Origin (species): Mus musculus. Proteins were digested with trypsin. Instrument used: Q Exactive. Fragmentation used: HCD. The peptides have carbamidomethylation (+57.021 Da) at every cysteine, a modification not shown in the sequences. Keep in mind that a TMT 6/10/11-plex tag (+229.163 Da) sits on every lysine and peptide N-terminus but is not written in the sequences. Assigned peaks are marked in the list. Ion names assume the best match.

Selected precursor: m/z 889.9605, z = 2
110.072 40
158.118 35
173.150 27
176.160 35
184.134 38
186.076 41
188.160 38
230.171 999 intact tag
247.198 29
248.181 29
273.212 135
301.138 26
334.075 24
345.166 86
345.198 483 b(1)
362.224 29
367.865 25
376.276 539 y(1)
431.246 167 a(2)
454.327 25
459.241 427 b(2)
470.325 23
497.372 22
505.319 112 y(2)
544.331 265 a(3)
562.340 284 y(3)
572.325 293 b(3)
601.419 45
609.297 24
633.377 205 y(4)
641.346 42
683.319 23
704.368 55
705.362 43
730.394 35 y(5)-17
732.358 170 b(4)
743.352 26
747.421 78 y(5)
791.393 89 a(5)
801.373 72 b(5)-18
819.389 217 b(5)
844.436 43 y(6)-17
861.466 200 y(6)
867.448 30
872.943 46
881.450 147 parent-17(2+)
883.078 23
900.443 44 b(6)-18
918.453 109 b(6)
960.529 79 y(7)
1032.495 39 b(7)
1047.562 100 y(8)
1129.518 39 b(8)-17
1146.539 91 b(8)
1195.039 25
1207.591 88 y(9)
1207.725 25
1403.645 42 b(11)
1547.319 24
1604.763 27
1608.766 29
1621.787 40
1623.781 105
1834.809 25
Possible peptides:
- DNLCSVNNAGEK	99%
Monoisotopic mass: 1777.9034 Da; Protein: Dystonin (Dst, Q91ZU6); Position in protein: 2948-2959; Neutral mass: 1777.906 Da; Order not shown by the fragments: none